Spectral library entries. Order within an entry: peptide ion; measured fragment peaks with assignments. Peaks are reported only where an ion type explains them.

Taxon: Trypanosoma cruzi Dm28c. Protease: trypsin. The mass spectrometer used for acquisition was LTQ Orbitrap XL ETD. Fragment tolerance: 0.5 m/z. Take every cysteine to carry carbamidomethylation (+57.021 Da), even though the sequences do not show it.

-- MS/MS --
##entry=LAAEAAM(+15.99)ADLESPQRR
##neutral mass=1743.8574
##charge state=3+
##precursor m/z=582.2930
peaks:
• 185.08(23) (b2)
• 385.21(22) (b4)
• 520.93(112) (y14^3+)
• 609.89(82) (y10^2+)
• 645.43(251) (y11^2+)
• 680.98(395) (y12^2+)
• 745.48(268) (y13^2+ or b8)
• 780.99(999) (y14^2+)
• 816.20(105) (y15^2+)
Confidence: 99%

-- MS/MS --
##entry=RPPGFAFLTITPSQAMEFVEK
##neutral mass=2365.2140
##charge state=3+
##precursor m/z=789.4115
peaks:
• 494.32(63) (b9^2+)
• 522.29(88) (y4)
• 550.73(123) (b10^2+)
• 583.39(462) (y10^2+)
• 592.48(103) (b11-H2O^2+)
• 601.45(999) (b11^2+)
• 633.95(273) (y11^2+)
• 640.99(89) (b12-H2O^2+)
• 748.48(111) (b14-H2O^2+)
• 755.31(57) (b7-H2O)
• 853.38(130) (y7)
• 886.42(108) (b8)
• 923.23(158) (b17^2+)
• 959.50(54) (a9)
• 969.40(126) (b9-H2O)
• 970.54(96) (b9-H2O iso1)
• 987.51(174) (b9)
• 996.69(92) (b18^2+)
• 1046.22(160) (b19^2+)
• 1100.66(122) (b10)
• 1110.67(65) (b20^2+)
• 1165.48(731) (y10)
• 1166.48(232) (y10 iso1)
• 1201.72(204) (b11)
• 1202.62(84) (b11 iso1)
• 1266.54(211) (y11)
• 1267.63(123) (y11 iso1)
Confidence: 99%

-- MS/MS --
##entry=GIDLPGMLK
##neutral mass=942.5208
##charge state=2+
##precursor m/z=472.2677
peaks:
• 143.04(134) (a2)
• 170.97(130) (b2)
• 286.10(202) (b3)
• 371.20(153) (a4)
• 387.25(24) (y7^2+)
• 399.19(210) (b4)
• 400.22(31) (b4 iso1)
• 448.28(21) (y4)
• 545.30(611) (y5)
• 546.29(135) (y5 iso1)
• 658.36(177) (y6)
• 659.46(42) (y6 iso1)
• 684.31(27) (b7)
• 773.39(999) (y7)
• 774.40(305) (y7 iso1)
• 797.44(28) (b8)
• 798.40(10) (b8 iso1)
Confidence: 99%

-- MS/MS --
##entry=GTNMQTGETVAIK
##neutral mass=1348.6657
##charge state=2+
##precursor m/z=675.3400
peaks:
• 331.30(172) (y3)
• 404.19(121) (b4)
• 430.23(200) (y4)
• 514.27(137) (b5-H2O or y5-NH3)
• 515.25(167) (b5-NH3)
• 531.43(148) (y5)
• 532.34(180) (b5)
• 615.26(174) (b6-H2O)
• 616.30(200) (b6-NH3)
• 633.44(215) (b6)
• 717.43(514) (y7)
• 718.53(194) (y7 iso1)
• 818.45(999) (y8)
• 946.53(449) (y9)
• 947.52(184) (y9 iso1)
• 1077.54(134) (y10)
• 1203.58(198) (b12)
Confidence: 99%

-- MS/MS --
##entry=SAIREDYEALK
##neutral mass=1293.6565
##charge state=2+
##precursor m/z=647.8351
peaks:
• 331.18(218) (y3)
• 557.32(112) (b5)
• 623.31(430) (y5)
• 672.29(999) (b6)
• 673.26(247) (b6 iso1)
• 835.31(199) (b7)
• 836.47(113) (b7 iso1)
• 936.43(100) (a8)
• 964.36(532) (b8)
• 965.42(273) (b8 iso1)
• 1007.38(175) (a9)
• 1035.41(909) (b9)
• 1036.34(422) (b9 iso1)
• 1120.54(127) (a10)
• 1148.49(639) (b10)
• 1149.45(392) (b10 iso1)
Confidence: 99%